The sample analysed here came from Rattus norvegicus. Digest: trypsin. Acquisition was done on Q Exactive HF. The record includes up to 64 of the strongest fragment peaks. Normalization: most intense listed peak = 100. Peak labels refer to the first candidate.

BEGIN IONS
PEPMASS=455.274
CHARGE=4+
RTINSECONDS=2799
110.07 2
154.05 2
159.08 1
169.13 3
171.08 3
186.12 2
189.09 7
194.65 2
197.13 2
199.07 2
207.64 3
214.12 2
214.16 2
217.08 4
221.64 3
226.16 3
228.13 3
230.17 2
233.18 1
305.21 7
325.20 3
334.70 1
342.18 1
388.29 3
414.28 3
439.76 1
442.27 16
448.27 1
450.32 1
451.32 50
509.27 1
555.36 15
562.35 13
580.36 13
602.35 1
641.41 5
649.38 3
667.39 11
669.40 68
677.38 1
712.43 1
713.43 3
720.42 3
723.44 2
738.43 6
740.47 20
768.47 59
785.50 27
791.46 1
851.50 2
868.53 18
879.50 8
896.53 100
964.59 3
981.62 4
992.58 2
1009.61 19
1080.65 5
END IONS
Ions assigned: 451.32 [y1 +K[TMTpro]], 226.16 [y1(2+)], 580.36 [y2 +E], 667.39 [y3 +S], 738.43 [y4 +A], 442.27 [b1 +[TMTpro]-H], 221.64 [b1(2+)], 555.36 [b2 +L], 669.40 [b3 +N], 768.47 [b4 +V], 896.53 [b5 +Q], 1009.61 [b6 +I], 1080.65 [b7 +A], 562.35 [y2-H2O], 649.38 [y3-H2O], 325.20 [y3-H2O(2+)], 720.42 [y4-H2O], 791.46 [y5-H2O], 879.50 [b5-NH3], 439.76 [b5-H2O(2+)], 992.58 [b6-NH3], 414.28 [a1], 641.41 [a3], 740.47 [a4], 868.53 [a5], 981.62 [a6], 159.08 [int AS], 186.12 [int NV-CO], 189.09 [int SE-CO], 199.07 [int SE-H2O], 214.12 [int NV], 217.08 [int SE], 228.13 [int LN], 342.18 [int NVQ], 110.07 [imm(H)], 305.21 [intact tag]
Peptide matches:
- [TMTpro]-HLNVQIAASEK[TMTpro] 0.99
PTMs: a TMTpro tag on the N-terminus and a TMTpro tag on K11; Chemical formula: C68[13C]14H138N18[15N]4O23; Theoretical neutral mass: 1817.0656 Da; Protein match: Voltage-dependent L-type calcium channel subunit beta-1 (Cacnb1, P54283); Protein positions: 366-376; Protein's organism: Rattus norvegicus; Observed mass: 1817.067 Da; Residues the ladder does not order: none